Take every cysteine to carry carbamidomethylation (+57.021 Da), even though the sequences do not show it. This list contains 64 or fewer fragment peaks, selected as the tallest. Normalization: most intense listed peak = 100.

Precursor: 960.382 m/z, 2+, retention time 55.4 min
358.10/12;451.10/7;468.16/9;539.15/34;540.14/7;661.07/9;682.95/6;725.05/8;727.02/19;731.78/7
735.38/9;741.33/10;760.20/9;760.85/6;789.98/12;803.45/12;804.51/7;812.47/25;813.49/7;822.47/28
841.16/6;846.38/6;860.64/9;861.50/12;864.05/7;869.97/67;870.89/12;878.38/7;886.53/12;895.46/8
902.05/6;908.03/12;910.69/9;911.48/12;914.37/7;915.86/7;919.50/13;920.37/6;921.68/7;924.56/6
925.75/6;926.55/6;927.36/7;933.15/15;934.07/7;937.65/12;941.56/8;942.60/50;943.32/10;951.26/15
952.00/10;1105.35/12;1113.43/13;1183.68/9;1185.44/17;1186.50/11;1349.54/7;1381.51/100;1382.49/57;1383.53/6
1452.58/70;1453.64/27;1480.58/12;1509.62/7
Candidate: YLYMCDDHSPVAGNDY, confident, 99%
Modified residues: only the fixed ones | Monoisotopic mass: 1918.7502 Da | Share of listed intensity explained: 57% | Measured neutral mass: 1918.749 Da | Stretches of unproven order: Y1-Y3, C5-D6, D7-S9, P10-V11, D15-Y16
Marked peaks: {"1381.51": "b11+", "1452.58": "b12+", "869.97": "b15++ or y15-H2O++", "1382.49": "b11+ M+1", "539.15": "y5+", "822.47": "y14++ or y8+", "1453.64": "b12+ M+1", "812.47": "b14++", "727.02": "b12++", "1185.44": "b9+", "951.26": "prec-H2O++", "1480.58": "y13+", "1186.50": "b9+ M+1", "943.32": "b7-H2O+", "735.38": "y7+", "468.16": "y4+", "731.78": "y13-H2O++", "1509.62": "b13+", "540.14": "y5+ M+1", "1349.54": "y12+", "451.10": "y4-NH3+", "846.38": "b6+"}

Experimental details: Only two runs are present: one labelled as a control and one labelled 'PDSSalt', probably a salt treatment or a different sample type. Proteins were digested with trypsin. The fragmentation method was CID. Fragments were measured at unit resolution, so match them within 0.5 m/z.